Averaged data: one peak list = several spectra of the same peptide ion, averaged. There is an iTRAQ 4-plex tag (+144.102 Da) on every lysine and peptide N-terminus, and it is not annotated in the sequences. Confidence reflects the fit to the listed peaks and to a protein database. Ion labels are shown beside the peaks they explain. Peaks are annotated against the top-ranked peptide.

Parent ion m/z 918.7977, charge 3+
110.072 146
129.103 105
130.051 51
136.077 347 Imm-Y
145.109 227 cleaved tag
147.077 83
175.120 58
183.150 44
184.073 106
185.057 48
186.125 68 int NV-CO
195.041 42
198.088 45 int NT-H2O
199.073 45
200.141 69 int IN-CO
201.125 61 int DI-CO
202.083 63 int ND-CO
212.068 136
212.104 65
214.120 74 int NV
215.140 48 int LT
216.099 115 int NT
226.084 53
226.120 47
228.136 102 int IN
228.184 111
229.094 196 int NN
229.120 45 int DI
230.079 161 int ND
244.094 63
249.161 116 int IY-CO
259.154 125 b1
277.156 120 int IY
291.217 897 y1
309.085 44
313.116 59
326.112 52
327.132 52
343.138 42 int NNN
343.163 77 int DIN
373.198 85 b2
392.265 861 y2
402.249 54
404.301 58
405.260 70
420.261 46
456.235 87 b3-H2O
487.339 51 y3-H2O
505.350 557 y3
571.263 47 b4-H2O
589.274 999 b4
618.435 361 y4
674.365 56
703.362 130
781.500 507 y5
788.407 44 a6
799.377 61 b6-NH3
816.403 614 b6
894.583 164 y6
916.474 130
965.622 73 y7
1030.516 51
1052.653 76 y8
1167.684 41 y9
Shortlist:
#1 NNTDINVNNNTNDDSAIYLLTK (high, 99%)
Chemical formula: C110[13C]6H188N32[15N]2O43; Intensity explained: 79%; Residues whose order the peaks leave open: T3-D4, I5-N6, V7-D13

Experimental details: Sampled organism(s): Plasmodium falciparum. Precursors were fragmented using HCD.